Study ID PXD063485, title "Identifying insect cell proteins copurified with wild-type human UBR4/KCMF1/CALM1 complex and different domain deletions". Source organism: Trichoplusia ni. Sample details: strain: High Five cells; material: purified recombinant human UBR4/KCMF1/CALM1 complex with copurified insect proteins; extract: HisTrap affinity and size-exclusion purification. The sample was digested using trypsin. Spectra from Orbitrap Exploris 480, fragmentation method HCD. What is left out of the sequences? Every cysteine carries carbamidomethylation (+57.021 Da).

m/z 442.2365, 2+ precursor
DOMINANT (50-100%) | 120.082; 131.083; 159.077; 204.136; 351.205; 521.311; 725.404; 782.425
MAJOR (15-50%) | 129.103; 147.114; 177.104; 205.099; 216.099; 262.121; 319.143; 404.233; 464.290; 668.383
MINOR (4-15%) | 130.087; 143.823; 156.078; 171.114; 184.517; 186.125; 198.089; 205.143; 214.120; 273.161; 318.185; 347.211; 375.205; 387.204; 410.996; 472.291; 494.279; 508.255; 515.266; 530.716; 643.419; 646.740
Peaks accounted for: 147.114 = y1 | 204.136 = y2 | 351.205 = y3 | 464.290 = y4 | 521.311 = y5 | 668.383 = y6 | 725.404 = y7 | 782.425 = y8 | 159.077 = b2 | 216.099 = b3 | 129.103 = y1-H2O | 130.087 = y1-NH3 | 186.125 = y2-H2O | 198.089 = b3-H2O | 515.266 = b6-H2O | 131.083 = a2 | 171.114 = int. GL | 177.104 = int. GF-CO | 205.099 = int. GF | 262.121 = int. GGF | 318.185 = int. FGL | 319.143 = int. GGFG | 375.205 = int. GFGL | 120.082 = immonium F
Call: TGGFGLFGK (confident, 99%)
Chemical formula: C42H62N10O11
Precursor mass error: -1.7 ppm
Matched intensity: 87%
Cleavages seen: 8 of 8
Taxon: Trichoplusia ni